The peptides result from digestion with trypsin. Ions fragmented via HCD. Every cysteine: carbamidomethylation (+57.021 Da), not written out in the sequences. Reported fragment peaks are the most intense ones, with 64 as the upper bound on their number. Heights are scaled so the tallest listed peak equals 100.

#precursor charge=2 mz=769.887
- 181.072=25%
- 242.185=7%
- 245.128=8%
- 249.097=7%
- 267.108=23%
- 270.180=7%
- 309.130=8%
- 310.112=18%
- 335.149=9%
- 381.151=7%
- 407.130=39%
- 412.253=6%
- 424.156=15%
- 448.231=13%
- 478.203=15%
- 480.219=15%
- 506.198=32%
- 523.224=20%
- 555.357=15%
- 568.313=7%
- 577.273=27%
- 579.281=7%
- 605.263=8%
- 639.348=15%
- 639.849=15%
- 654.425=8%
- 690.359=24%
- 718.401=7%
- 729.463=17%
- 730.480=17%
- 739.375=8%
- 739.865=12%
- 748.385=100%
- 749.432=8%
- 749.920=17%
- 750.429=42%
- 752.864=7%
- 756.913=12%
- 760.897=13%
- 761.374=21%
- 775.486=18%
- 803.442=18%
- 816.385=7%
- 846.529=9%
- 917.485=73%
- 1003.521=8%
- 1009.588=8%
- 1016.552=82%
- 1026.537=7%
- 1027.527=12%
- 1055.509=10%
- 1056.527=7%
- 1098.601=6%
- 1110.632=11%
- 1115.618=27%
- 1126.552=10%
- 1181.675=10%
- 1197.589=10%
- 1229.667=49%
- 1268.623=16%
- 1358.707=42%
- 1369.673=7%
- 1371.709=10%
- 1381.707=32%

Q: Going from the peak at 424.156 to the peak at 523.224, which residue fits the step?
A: Between the peaks lies a gap of 99.068, matching valine (V), for which the residue mass is 99.068.

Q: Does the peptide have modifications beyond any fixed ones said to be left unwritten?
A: Yes, this peptide has carbamylation on the N-terminus.

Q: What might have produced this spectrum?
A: (carb)-HENVVNLIEICR (0.99)

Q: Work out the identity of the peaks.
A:
| m/z | ion |
|---|---|
| 1016.552 | y(8) |
| 917.485 | y(7) |
| 1229.667 | y(10) |
| 1358.707 | y(11) |
| 407.130 | b(3)-17 |
| 506.198 | b(4)-17 |
| 1115.618 | y(9) |
| 577.273 | y(4) |
| 181.072 | b(1) |
| 690.359 | y(5) |
| 761.374 | parent-17(2+) |
| 523.224 | b(4) |
| 803.442 | y(6) |
| 310.112 | b(2) |
| 424.156 | b(3) |
| 448.231 | y(3) |
| 335.149 | y(2) |
| 605.263 | b(5)-17 |
| 1098.601 | y(9)-17 |

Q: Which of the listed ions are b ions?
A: b1, b2, b3 and b4.